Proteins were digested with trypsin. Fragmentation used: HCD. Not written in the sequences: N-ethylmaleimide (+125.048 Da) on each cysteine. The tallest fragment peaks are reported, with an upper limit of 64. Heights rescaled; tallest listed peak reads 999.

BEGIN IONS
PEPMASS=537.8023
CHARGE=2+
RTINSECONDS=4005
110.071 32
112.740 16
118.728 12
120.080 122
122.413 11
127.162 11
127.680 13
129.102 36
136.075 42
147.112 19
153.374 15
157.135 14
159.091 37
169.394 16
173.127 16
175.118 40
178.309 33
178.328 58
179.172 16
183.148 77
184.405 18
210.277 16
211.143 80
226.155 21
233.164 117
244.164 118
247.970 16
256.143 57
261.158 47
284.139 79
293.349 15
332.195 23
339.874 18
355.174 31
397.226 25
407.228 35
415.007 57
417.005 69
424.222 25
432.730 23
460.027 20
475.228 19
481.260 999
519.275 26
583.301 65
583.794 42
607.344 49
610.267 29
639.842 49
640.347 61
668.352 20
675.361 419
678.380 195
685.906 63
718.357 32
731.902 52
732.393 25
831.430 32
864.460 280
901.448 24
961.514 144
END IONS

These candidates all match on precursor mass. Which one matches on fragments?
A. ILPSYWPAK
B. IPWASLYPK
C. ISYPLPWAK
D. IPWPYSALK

Option B, IPWASLYPK.

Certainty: 99%
Peaks accounted for:
129.102  y1-H2O
136.075  imm(Y)
147.112  y1
159.091  imm(W)
183.148  a2
211.143  b2
226.155  y2-H2O
244.164  y2
256.143  PW-CO internal
284.139  PW internal
355.174  PWA internal
397.226  b3
407.228  y3
424.222  y7-NH3++
432.730  y7++
481.260  y8++
607.344  y5
678.380  y6
718.357  PWASLY internal
831.430  b7
864.460  y7
961.514  y8